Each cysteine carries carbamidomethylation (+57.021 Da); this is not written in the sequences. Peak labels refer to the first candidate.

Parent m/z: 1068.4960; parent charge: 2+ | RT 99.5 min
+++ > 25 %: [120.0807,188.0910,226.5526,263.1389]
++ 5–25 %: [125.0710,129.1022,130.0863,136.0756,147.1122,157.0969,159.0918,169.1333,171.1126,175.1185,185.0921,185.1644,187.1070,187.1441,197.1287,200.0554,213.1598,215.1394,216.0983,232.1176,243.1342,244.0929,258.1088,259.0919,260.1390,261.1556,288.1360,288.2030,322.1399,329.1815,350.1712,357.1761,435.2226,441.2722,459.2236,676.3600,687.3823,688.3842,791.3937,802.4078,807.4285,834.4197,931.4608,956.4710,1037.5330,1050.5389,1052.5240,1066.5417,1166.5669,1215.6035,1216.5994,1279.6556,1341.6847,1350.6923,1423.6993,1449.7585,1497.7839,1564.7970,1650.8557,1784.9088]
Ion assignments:
ion	m/z
y1	147.1122
y7	807.4285
y9	1066.5417
y12	1423.6993
b3	322.1399
b4	435.2226
y1-H2O	129.1022
y1-NH3	130.0863
imm F	120.0807
imm Y	136.0756
Call: YGTIDYEDIMQFVDEAVK
Estimated confidence: 90%
Modified residues: none
Chemical formula: C96H142N20O33S
Calculated mass: 2134.9769 Da
Explained intensity: 15%
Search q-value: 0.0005
Residues the ladder does not order: Y1-T3, D5-Y6, E7-I9, M10-Q11, F12-V17

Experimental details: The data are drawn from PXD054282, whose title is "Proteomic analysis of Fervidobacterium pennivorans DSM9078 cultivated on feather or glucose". The sample comes from Fervidobacterium pennivorans DSM 9078. Conditions of this sample: strain: DSM 9078; genome: CP003260. Cleavage enzyme: trypsin. Tandem mass spectra were obtained on Orbitrap Exploris 480.